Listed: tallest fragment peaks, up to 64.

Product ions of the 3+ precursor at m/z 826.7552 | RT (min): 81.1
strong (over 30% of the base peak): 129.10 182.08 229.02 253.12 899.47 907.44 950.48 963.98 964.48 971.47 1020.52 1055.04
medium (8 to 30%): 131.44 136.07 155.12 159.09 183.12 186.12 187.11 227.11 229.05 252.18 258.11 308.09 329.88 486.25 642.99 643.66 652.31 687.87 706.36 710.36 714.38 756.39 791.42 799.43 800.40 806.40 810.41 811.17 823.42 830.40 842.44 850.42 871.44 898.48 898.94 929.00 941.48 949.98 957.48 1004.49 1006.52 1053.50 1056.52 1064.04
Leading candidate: KAVTE(cam)QGAELSNEERNLLSVAY
Est. probability: 40%
Other candidates: K(cam)AVTEQGAELSNEERNLLSVAY (20%); (cam)-KAVTEQGAELSNEERNLLSVAY (10%); KAVTEQGAE(cam)LSNEERNLLSVAY (5%)
Peaks accounted for (top candidate): 1055.04 b19-18(2+) | 182.08 y1 | 964.48 b17(2+) isotope | 253.12 y2 | 907.44 b16(2+) | 1020.52 b18(2+) | 963.98 b17(2+) | 971.47 b9 | 1064.04 b19(2+) | 850.42 b15(2+) | 136.07 imm Y | 842.44 b8 | 714.38 b6 | 486.25 b9(2+) | 810.41 y14-17(2+)

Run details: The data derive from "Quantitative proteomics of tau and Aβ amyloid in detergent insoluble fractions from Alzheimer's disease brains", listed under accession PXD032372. The sample is from Homo sapiens. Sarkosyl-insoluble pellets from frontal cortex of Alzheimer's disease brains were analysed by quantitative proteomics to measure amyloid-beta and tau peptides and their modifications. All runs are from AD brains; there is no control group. Conditions of this sample: material: frontal cortex; clinical group: Alzheimer's disease. Digestion was done with Lys-N. Instrument and fragmentation method: Orbitrap Eclipse, HCD.